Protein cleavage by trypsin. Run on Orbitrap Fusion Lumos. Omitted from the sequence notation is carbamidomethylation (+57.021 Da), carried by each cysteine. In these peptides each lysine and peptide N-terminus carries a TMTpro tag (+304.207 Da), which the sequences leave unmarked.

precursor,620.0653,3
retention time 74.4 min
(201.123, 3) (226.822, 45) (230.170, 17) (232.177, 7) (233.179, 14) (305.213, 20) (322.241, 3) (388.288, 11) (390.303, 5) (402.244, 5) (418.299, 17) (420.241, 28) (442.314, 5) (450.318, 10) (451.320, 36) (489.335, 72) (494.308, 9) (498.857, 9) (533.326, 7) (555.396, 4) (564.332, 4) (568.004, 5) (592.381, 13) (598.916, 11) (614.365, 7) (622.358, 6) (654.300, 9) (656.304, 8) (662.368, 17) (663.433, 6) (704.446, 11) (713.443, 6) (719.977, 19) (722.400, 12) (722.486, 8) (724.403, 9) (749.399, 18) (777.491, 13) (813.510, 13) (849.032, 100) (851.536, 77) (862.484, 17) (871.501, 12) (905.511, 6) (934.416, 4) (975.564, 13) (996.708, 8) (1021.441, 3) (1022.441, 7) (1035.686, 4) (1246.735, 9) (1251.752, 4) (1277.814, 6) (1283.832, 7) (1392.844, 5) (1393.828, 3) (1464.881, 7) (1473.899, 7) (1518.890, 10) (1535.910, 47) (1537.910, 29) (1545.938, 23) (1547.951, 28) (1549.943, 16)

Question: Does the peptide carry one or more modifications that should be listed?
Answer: None to report.

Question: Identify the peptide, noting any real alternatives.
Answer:
  DLESILKK (0.99)

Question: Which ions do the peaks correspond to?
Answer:
305.213 whole tag
420.241 b1
442.314 y2^2
451.320 y1
498.857 y3^2
533.326 b2
555.396 y4^2
598.916 y5^2
662.368 b3
663.433 y6^2
719.977 y7^2
749.399 b4
862.484 b5
975.564 b6
996.708 y3

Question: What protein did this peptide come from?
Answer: Oxidoreductase (Bd2890, Q6MJ93), residues 8 to 15.